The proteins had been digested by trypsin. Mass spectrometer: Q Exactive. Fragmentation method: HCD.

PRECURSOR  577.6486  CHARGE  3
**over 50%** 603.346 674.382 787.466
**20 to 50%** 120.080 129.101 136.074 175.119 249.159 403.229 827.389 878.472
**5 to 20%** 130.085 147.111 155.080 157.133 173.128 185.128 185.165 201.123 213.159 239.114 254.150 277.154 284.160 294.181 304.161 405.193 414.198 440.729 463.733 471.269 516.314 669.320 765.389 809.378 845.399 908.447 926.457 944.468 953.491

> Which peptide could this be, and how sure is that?
EN[Deamidated]GKGTVGTVIASLVER - probable

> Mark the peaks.
157.133  internal IA-28
173.128  internal TV-28
175.119  y(1)
185.128  internal IA
185.165  internal VI-28
201.123  internal TV
213.159  internal VI
304.161  y(2)
403.229  y(3)
414.198  b(9)-18(2+)
463.733  b(10)-18(2+)
516.314  y(4)
603.346  y(5)
669.320  b(7)-18
674.382  y(6)
787.466  y(7)
827.389  b(9)-18
845.399  b(9)
926.457  b(10)-18
944.468  b(10)

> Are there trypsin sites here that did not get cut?
Count: 1. Location: after K4.

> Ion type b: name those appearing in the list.
b9 and b10.

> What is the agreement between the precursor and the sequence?
Theory gives m/z 577.6476; the error is then +1.7 ppm.

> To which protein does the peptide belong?
Methyl-coenzyme M reductase subunit beta (mcrB, A0A842YRG5, Methanothermobacter thermautotrophicus), residues 258 to 274.